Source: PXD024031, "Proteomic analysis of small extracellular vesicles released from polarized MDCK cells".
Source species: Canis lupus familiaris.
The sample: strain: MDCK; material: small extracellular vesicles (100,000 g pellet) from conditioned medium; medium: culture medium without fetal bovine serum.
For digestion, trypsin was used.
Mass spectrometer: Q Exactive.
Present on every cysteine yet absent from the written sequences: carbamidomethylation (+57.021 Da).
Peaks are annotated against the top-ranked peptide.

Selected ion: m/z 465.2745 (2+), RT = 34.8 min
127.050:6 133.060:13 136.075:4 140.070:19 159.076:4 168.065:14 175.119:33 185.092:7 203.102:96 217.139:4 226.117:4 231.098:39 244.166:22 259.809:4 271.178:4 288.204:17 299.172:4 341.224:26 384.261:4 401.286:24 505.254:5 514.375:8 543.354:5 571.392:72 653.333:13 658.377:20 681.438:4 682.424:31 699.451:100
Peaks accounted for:
- 175.119: y_1+
- 203.102: a_2+
- 231.098: b_2+
- 271.178: y_2-NH3+
- 288.204: y_2+
- 299.172: int(QGL)
- 384.261: y_3-NH3+
- 401.286: y_3+
- 514.375: y_4+
- 571.392: y_5+
- 682.424: y_6-NH3+
- 699.451: y_6+
ID: TEQGLLLR
Estimated confidence: very high
PTMs: none; Elemental formula: C40H72N12O13; Precursor mass error: +0.3 ppm; Bonds covered: 6 of 7; Observed mass: 928.534 Da; Stretches of unproven order: T1-E2